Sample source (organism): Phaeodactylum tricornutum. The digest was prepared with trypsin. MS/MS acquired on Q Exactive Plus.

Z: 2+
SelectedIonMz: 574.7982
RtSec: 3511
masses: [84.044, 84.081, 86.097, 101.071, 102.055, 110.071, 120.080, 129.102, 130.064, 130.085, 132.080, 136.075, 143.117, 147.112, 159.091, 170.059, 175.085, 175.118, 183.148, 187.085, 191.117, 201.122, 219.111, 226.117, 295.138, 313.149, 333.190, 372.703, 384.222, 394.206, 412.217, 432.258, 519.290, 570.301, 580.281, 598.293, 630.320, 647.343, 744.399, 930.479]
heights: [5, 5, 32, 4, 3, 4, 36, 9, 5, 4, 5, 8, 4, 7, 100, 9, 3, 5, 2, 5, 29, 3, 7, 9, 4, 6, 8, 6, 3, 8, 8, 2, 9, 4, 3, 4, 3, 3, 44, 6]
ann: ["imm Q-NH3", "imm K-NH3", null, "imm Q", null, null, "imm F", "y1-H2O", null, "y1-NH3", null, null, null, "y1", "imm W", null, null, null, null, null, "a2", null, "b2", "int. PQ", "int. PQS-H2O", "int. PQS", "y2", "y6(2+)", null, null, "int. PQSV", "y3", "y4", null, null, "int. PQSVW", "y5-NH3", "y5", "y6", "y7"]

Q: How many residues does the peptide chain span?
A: A total of 9 residues.

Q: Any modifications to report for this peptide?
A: The answer is no.

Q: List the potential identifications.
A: AFWPQSVWK
ID confidence: near certain
Alternative assignments: n/a

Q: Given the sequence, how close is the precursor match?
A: The computed m/z is 574.7980; the error is therefore +0.3 ppm.